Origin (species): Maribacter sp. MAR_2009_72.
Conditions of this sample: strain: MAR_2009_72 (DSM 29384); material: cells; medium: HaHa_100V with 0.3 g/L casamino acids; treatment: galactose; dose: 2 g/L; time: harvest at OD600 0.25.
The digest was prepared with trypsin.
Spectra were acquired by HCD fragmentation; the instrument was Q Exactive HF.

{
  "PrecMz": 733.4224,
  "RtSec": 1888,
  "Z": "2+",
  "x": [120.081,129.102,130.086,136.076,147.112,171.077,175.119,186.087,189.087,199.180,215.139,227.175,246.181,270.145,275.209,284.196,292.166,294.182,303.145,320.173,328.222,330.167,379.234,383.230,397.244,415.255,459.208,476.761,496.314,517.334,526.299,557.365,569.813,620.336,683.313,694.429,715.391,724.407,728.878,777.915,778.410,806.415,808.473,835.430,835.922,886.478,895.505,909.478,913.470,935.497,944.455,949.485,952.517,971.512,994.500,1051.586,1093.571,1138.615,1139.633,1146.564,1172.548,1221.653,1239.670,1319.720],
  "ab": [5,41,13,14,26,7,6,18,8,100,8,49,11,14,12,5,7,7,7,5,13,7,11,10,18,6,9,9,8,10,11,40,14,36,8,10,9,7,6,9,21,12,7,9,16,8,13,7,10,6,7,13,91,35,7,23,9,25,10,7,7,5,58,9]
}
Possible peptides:
#1 LITSVGSNHPTLVK (0.99)
Modifications: none; Calculated mass: 1464.8300 Da; Mass error: +0.1 ppm; Share of listed intensity explained: 66%; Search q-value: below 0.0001; Precursor neutral mass: 1464.830 Da; Order taken from the database: P10-L12
What each peak is: 129.10: y1-H2O | 130.09: y1-NH3 | 147.11: y1 | 171.08: int. TS-H2O | 189.09: int. TS | 199.18: a2 | 215.14: int. IT | 227.18: b2 | 246.18: y2 | 328.22: b3 | 397.24: b4-H2O | 415.26: b4 | 476.76: y9++ | 496.31: b5-H2O | 526.30: y10++ | 557.37: y5 | 569.81: y11++ | 620.34: y12++ | 694.43: y6 | 724.41: p-H2O++ | 808.47: y7 | 895.51: y8 | 909.48: b9 | 935.50: y9-NH3 | 952.52: y9 | 1051.59: y10 | 1138.62: y11 | 1221.65: y12-H2O | 1239.67: y12 | 1319.72: b13